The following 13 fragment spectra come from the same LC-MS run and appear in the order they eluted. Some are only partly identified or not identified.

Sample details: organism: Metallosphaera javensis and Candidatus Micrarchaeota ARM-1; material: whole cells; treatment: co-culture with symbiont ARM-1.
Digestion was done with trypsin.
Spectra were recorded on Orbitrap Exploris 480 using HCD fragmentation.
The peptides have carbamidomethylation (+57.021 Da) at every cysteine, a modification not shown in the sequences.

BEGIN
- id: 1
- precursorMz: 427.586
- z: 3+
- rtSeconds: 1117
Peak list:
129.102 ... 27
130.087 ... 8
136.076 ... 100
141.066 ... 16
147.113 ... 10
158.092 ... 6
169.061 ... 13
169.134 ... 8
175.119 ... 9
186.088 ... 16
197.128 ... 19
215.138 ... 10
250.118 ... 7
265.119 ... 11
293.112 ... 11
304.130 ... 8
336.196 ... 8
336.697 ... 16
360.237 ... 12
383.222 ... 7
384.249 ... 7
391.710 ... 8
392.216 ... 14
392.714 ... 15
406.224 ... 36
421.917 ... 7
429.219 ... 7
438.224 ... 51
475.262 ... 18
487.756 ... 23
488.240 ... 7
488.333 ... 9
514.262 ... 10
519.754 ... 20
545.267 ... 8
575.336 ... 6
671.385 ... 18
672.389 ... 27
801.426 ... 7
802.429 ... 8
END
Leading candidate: none found

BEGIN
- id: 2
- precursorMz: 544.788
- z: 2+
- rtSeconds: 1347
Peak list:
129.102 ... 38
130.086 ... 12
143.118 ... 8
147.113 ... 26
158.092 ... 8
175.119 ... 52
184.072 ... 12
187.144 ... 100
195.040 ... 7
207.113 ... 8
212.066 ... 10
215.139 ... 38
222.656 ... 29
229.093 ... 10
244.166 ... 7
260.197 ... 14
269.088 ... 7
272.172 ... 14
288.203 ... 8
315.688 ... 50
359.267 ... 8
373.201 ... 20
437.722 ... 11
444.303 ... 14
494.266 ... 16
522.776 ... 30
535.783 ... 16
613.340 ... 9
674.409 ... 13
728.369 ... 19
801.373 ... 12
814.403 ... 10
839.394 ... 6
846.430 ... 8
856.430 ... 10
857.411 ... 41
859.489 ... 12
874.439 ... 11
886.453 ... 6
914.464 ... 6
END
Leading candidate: no confident match

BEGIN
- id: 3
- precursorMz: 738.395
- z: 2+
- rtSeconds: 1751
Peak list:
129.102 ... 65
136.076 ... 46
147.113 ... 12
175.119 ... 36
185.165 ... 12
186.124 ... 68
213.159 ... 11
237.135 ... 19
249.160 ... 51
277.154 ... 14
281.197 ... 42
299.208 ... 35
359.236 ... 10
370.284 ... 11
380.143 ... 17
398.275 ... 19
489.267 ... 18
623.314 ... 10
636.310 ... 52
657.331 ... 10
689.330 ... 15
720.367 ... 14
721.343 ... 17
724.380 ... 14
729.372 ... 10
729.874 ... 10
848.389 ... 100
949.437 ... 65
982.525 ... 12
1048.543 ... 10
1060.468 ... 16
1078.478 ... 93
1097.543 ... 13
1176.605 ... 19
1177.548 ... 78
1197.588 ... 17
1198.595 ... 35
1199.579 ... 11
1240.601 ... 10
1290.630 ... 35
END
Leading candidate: GKLVEVPDGEFQR isolated at M+2 (0.99)
Share of listed intensity explained: 32%
Fragment assignments: 175.119 -> y1, 186.124 -> b2, 281.197 -> b3-H2O, 299.208 -> b3, 370.284 -> a4, 398.275 -> b4, 636.310 -> y5, 848.389 -> y7

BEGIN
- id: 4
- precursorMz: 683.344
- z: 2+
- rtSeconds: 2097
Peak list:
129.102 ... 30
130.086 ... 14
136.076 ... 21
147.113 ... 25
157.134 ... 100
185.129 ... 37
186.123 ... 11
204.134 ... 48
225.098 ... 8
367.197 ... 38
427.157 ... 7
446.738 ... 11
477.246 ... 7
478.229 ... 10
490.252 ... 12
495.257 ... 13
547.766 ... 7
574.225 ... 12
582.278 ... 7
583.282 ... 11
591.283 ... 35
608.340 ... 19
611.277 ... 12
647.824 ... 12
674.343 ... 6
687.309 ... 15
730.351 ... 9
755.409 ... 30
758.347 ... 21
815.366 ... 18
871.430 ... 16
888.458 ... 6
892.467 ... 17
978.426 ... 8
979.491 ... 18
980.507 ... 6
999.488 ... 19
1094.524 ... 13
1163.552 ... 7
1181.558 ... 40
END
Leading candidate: no peptide assigned

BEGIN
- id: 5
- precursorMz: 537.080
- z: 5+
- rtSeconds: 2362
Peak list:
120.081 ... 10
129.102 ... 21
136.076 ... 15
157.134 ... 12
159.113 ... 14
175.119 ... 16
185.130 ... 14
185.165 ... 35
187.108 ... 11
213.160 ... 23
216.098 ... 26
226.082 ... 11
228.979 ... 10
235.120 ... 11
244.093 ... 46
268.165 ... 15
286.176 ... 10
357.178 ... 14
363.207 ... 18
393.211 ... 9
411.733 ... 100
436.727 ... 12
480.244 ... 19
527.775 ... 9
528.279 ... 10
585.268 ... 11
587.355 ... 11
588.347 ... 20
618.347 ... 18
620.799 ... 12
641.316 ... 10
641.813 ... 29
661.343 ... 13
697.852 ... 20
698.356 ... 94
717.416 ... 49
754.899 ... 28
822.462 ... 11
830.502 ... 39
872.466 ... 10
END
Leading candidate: not identified

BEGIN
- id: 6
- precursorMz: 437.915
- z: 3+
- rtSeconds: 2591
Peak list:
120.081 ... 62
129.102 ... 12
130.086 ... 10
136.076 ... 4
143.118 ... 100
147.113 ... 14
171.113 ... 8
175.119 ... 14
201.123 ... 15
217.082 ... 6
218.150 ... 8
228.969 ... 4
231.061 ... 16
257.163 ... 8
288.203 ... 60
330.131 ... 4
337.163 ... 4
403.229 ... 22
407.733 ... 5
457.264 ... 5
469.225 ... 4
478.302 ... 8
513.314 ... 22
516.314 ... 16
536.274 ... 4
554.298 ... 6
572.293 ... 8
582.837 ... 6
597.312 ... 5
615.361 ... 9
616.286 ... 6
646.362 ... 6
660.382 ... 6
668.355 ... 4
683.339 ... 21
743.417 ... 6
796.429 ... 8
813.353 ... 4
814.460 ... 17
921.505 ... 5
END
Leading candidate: FTK[Methyl]YEILDIR (0.85)
Share of listed intensity explained: 41%
Fragment assignments: 120.081 -> F immonium, 136.076 -> Y immonium, 175.119 -> y1, 288.203 -> y2, 403.229 -> y3, 516.314 -> y4, 536.274 -> int(TK[Methyl]YE), 554.298 -> b4, 582.837 -> y9++, 683.339 -> b5, 796.429 -> b6, 921.505 -> y7

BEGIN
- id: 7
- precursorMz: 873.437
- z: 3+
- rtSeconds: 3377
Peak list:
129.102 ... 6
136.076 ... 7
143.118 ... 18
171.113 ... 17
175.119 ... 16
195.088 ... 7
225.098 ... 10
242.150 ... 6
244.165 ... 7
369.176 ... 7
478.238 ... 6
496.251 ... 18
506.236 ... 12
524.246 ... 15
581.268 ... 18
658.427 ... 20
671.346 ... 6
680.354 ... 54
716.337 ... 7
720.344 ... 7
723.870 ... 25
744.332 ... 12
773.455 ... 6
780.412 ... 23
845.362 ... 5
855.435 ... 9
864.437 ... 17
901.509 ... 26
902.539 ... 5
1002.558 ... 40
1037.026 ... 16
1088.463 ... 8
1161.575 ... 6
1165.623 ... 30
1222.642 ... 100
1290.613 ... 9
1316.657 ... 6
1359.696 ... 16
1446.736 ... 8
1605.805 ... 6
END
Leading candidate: ADISHGYTGADLSALVREAAM[Oxidation]NALR (0.90)
Share of listed intensity explained: 23%
Specificity: one end was not made by the enzyme
Fragment assignments: 136.076 -> Y immonium, 175.119 -> y1, 369.176 -> b4-H2O, 496.251 -> a5, 506.236 -> b5-H2O, 524.246 -> b5, 581.268 -> b6, 716.337 -> a7, 744.332 -> b7, 855.435 -> b17-H2O++, 864.437 -> b17++, 1088.463 -> b11

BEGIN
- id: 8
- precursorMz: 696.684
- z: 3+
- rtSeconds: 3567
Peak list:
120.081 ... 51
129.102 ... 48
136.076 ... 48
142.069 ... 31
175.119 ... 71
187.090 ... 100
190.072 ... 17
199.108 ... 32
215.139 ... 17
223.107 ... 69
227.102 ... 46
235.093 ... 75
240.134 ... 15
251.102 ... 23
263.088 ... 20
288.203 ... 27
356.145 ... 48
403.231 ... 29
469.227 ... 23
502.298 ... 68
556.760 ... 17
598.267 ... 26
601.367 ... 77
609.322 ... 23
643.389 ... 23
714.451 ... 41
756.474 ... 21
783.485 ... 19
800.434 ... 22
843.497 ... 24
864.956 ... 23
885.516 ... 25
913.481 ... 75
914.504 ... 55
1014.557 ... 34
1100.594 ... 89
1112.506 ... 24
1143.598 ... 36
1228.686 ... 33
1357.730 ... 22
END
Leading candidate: MMPEELERGD[Methyl]AEIVVLDK (0.15); alternatively MMPEELERGDAEIVVLD[Methyl]K (0.10); alternatively MMPEELERGDAE[Methyl]IVVLDK (0.05); alternatively MMPEELER[Methyl]GDAEIVVLDK (0.05)
These differ only in where the modification sits.
Fragment assignments, assuming the first: 129.102 -> y1-H2O, 235.093 -> a2, 263.088 -> b2, 609.322 -> y16+++, 800.434 -> y14++, 864.956 -> y15++, 913.481 -> y16++, 1228.686 -> y11, 1357.730 -> y12

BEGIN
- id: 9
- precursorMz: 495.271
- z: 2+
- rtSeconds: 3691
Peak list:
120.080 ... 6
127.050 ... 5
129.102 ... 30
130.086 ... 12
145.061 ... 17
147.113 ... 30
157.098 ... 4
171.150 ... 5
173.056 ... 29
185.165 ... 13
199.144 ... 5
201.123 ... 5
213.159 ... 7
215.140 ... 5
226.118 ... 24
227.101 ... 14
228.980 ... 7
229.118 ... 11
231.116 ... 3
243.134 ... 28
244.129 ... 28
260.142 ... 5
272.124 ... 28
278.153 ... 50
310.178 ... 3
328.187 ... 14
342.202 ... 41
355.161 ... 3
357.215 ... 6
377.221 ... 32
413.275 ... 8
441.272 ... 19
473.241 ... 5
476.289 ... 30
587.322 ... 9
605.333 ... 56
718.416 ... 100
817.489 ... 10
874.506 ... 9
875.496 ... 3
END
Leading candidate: N[Deamidated]GVLEVVMK (0.98)
Share of listed intensity explained: 89%
Fragment assignments: 129.102 -> y1-H2O, 130.086 -> y1-NH3, 145.061 -> a2, 147.113 -> y1, 157.098 -> int(GV), 171.150 -> int(VV-CO), 173.056 -> b2, 185.165 -> int(VL-CO), 199.144 -> int(VV), 201.123 -> int(EV-CO), 213.159 -> int(VL), 215.140 -> int(LE-CO), 229.118 -> int(EV), 231.116 -> int(VM), 243.134 -> int(LE), 244.129 -> a3, 260.142 -> y2-H2O, 272.124 -> b3, 278.153 -> y2, 310.178 -> int(EVV-H2O), 328.187 -> int(EVV), 342.202 -> int(VLE), 377.221 -> y3, 441.272 -> int(VLEV), 476.289 -> y4, 587.322 -> y5-H2O, 605.333 -> y5, 718.416 -> y6, 817.489 -> y7, 874.506 -> y8

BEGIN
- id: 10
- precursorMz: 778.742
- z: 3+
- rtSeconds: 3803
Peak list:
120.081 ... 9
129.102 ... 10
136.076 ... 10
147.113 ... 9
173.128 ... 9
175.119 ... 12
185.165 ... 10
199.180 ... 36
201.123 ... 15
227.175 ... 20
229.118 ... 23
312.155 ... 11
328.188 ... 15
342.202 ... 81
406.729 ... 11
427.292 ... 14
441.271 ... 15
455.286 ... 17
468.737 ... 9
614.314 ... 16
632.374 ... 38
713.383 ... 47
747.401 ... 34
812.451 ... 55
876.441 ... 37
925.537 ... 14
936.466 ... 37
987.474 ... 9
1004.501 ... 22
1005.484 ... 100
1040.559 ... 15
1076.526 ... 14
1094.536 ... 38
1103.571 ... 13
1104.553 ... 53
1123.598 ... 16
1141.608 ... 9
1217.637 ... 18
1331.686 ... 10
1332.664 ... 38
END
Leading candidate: unidentified

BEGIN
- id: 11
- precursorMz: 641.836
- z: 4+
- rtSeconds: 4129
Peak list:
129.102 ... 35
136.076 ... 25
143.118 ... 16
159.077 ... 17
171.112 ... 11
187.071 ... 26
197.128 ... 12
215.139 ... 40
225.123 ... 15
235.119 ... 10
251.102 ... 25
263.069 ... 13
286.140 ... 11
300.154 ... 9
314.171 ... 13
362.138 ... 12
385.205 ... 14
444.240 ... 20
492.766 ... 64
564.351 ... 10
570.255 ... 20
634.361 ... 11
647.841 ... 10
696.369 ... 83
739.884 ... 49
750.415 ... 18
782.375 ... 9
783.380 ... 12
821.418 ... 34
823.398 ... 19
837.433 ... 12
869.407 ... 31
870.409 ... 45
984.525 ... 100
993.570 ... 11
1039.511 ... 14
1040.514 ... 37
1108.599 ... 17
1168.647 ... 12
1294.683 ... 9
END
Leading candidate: DYKYPVGLMDVIAIPHADLYLR isolated at M+2 (0.90)
Share of listed intensity explained: 34%
Fragment assignments: 136.076 -> Y immonium, 251.102 -> a2, 300.154 -> int(ADL), 444.240 -> y7++, 492.766 -> y8++, 564.351 -> y4, 570.255 -> b4, 750.415 -> y6, 823.398 -> b7, 984.525 -> y8, 1168.647 -> y10

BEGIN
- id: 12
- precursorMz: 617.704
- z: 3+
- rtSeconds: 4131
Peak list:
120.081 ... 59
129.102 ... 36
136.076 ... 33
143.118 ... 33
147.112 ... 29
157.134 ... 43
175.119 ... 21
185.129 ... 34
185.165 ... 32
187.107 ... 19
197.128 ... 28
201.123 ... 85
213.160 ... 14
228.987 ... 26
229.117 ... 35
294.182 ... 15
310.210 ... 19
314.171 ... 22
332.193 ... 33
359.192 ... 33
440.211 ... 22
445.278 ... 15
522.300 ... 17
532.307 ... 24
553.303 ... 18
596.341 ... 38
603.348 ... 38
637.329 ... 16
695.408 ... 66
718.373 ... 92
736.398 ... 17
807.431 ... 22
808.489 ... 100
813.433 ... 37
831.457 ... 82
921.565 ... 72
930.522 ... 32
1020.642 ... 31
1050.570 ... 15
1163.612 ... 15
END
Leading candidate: IK[Methyl]PNEVILVIDASLGQK (0.65); alternatively IKPNE[Methyl]VILVIDASLGQK (0.20)
These differ only in where the modification sits.
Fragment assignments, assuming the first: 129.102 -> y1-H2O, 147.112 -> y1, 185.165 -> int(VI-CO), 201.123 -> int(SL), 213.160 -> int(VI), 229.117 -> int(EV), 332.193 -> y3, 440.211 -> int(PNEV), 445.278 -> y4, 522.300 -> y10++, 532.307 -> y5, 596.341 -> b5, 603.348 -> y6, 695.408 -> b6, 718.373 -> y7, 808.489 -> b7, 813.433 -> y8-H2O, 831.457 -> y8, 921.565 -> b8, 930.522 -> y9, 1020.642 -> b9

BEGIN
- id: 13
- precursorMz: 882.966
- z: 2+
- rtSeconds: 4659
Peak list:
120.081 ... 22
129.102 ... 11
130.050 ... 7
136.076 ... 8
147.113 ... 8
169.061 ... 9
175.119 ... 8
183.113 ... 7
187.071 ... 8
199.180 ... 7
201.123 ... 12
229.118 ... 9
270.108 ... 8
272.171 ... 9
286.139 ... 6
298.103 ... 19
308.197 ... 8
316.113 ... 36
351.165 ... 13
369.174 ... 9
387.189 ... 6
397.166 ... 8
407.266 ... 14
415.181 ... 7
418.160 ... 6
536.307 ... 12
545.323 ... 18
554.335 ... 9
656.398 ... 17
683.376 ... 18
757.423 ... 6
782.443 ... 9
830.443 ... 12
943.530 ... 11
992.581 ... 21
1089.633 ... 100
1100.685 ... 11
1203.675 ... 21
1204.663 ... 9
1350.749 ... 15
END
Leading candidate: E[Methyl]GE[Methyl]AFNPPIVEFFLK (0.25)
Fragment assignments: 120.081 -> F immonium, 129.102 -> y1-H2O, 147.113 -> y1, 201.123 -> int(VE-CO), 229.118 -> int(VE), 308.197 -> int(PPI), 387.189 -> a4, 397.166 -> b4-H2O, 407.266 -> y3, 415.181 -> b4, 536.307 -> int(PPIVE), 545.323 -> y9++, 554.335 -> y4, 683.376 -> y5, 782.443 -> y6, 992.581 -> y8, 1089.633 -> y9, 1203.675 -> y10, 1350.749 -> y11